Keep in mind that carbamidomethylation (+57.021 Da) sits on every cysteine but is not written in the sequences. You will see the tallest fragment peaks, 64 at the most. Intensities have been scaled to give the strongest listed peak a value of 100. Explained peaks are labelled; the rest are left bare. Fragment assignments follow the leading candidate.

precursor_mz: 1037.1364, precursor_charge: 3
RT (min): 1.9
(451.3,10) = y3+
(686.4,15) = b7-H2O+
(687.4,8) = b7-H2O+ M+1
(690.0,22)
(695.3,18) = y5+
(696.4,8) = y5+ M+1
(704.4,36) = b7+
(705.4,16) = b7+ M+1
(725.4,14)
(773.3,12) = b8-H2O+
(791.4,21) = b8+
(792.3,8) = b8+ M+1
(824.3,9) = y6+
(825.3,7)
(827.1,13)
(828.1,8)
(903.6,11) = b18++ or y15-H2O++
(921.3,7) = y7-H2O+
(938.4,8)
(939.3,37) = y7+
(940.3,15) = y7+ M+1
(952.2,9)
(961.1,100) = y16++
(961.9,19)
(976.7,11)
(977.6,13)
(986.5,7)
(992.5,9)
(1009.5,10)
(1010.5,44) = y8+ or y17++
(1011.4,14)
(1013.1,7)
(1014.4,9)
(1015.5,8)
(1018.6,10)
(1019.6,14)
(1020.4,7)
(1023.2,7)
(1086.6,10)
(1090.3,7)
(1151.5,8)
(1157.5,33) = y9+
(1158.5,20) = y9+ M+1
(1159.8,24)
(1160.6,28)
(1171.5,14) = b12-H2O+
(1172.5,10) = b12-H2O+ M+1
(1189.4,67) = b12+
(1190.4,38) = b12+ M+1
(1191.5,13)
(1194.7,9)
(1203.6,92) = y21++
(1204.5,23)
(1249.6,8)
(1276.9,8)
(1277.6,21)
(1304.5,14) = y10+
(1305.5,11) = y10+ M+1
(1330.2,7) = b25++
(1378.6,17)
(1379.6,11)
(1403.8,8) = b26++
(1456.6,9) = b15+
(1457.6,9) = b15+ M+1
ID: GGDITLFSPSDVPGLYDAFFADQ[Deamidated]DEFER
Estimated confidence: 0.85
Modified residues: deamidation on Q23; Precursor error: -0.1 ppm; Share of listed intensity explained: 63%; Cleavages seen: 11 of 27; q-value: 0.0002; Precursor neutral mass: 3108.387 Da; Order not shown by the fragments: G1-F7, P9-V12, P13-L15, Y16-A18, F20-A21, D24-E25, E27-R28

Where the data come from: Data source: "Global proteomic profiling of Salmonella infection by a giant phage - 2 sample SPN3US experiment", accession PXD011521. Cells pelleted and boiled in SDS buffer; SDS-PAGE with six gel slices per lane; TCEP reduction, iodoacetamide alkylation, trypsin digestion; label-free HPLC-ESI-MS/MS on an LTQ Orbitrap Velos Pro. The proteins had been digested by trypsin. The instrument was LTQ Orbitrap Velos. Expect fragment mass errors of up to 0.5 m/z.